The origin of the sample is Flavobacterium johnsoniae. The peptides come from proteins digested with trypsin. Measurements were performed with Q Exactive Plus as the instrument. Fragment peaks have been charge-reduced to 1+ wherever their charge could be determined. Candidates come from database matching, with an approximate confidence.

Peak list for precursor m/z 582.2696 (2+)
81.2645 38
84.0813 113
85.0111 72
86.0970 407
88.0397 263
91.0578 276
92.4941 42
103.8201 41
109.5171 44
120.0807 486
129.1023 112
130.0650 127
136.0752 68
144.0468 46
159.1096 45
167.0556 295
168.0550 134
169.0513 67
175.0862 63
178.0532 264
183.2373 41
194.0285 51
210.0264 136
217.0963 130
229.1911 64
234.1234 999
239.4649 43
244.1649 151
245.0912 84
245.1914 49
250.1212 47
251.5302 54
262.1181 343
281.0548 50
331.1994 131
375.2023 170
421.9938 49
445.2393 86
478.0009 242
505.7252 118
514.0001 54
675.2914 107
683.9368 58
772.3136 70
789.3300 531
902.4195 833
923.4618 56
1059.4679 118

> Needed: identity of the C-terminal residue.
Lysine, written K.

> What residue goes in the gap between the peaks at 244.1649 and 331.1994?
For a gap of 87.0345, the match is serine (S), with residue mass 87.0320.

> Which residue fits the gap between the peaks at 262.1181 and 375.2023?
A residue mass of 113.0841, that of leucine or isoleucine (L/I), matches the observed gap of 113.0842.

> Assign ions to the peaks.
244.1649 (y2+ +PK), 331.1994 (y3+ +S), 445.2393 (y4+ +N), 675.2914 (y6+ +DD), 789.3300 (y7+ +N), 902.4195 (y8+ +L), 262.1181 (b2+ +NF), 375.2023 (b3+ +L), 129.1023 (y1-H2O+), 772.3136 (y7-NH3+), 245.0912 (b2-NH3+), 234.1234 (a2+), 84.0813 (immonium K-NH3), 86.0970 (immonium L/I), 88.0397 (immonium D), 120.0807 (immonium F)

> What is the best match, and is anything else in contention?
#1 NFLNDDNSPK | 99%

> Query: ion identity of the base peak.
The ion observed at m/z 234.1234 is a2+. It represents the first 2 residues (NF), charge 1+, minus CO.